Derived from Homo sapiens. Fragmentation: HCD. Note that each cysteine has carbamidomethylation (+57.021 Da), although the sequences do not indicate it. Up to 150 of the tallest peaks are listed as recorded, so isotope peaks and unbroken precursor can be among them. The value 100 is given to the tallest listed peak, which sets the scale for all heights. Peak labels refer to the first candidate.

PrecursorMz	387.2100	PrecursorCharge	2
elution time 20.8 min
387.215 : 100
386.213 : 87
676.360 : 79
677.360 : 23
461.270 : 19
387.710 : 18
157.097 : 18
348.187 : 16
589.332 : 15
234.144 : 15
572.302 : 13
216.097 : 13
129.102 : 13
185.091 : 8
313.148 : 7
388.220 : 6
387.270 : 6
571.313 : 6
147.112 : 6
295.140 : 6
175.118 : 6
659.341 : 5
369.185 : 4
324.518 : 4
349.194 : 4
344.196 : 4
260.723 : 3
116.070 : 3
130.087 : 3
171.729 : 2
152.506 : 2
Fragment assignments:
mz,ion
147.11,y1
234.14,y2
348.19,y3
461.27,y4
589.33,y5
676.36,y6
185.09,b2
313.15,b3
129.10,y1-H2O
130.09,y1-NH3
571.31,y5-H2O
572.30,y5-NH3
295.14,b3-H2O
157.10,a2
216.10,int(SQ)
349.19,y3 M+1
677.36,y6 M+1
Likeliest peptide: PSQLNSK (firm, 99%)
Precursor mass error: -3.2 ppm | Bond coverage: 6 of 6 | From protein: THUMP domain-containing protein 1 (THUMPD1, Q9NXG2) | Position in protein: 274-280 | Species: Homo sapiens | Measured neutral mass: 772.405 Da